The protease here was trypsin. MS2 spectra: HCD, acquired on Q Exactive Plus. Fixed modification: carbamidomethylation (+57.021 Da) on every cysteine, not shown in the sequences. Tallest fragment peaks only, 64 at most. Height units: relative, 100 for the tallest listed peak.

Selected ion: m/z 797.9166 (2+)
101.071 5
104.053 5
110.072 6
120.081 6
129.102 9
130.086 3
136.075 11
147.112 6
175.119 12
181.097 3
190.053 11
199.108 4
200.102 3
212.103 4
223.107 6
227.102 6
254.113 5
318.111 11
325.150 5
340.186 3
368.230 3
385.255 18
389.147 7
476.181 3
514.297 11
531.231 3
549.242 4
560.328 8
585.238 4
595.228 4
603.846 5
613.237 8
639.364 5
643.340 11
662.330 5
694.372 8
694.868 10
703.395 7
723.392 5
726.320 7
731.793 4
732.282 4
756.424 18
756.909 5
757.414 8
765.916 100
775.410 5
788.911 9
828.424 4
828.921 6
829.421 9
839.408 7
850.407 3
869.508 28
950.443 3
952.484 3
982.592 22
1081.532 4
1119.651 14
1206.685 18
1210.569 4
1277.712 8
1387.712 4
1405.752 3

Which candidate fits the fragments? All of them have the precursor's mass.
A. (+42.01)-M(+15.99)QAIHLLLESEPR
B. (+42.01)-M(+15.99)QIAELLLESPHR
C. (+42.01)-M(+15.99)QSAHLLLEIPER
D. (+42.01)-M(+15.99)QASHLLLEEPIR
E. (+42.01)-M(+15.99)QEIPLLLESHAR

It is D, (+42.01)-M(+15.99)QASHLLLEEPIR.

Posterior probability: 0.99
Fragment assignments:
175.12  y1
385.26  y3
514.30  y4
643.34  y5
756.42  y6
869.51  y7
982.59  y8
1119.65  y9
560.33  y9^2
1206.69  y10
603.85  y10^2
1277.71  y11
639.36  y11^2
703.40  y12^2
190.05  b1
318.11  b2
389.15  b3
476.18  b4
613.24  b5
726.32  b6
839.41  b7
952.48  b8
1081.53  b9
1210.57  b10
368.23  y3-NH3
254.11  b2-CH4SO
325.15  b3-CH4SO
549.24  b5-CH4SO
595.23  b5-H2O
775.41  b7-CH4SO
765.92  p-CH4SO^2
788.91  p-H2O^2
199.11  int(EP-CO)
200.10  int(QA)
227.10  int(EP)
340.19  int(EPI)
101.07  Q immonium
104.05  M immonium
110.07  H immonium